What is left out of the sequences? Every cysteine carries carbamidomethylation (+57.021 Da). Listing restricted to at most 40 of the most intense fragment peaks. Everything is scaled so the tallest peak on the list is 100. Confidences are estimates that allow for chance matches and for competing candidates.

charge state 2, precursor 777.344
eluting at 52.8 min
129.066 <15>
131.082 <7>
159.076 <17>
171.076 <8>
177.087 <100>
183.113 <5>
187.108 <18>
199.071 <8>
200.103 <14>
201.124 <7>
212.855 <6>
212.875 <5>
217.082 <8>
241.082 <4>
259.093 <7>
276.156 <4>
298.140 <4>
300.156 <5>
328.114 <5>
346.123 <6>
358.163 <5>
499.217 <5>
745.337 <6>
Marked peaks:
177.087	y_2 +SA
276.156	y_3 +V
129.066	b_2 +AG
200.103	b_3 +A
745.337	b_8
159.076	y_2-H2O
499.217	b_6-H2O
187.108	internal VS
199.071	internal DT-H2O
217.082	internal DT
241.082	internal EE-H2O
259.093	internal EE
328.114	internal SEE-H2O
346.123	internal SEE
358.163	internal ELD
Assignment: AGASTELDTSSEEVSA, fairly confident
Theoretical neutral mass: 1552.6740 Da; Cleavages seen: 5 of 15; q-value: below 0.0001

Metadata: Material from Microbacterium sp. LEw-1055 was analysed. Sample details: strain: Viu22. The protease here was trypsin. The experiment used Q Exactive HF as its mass spectrometer.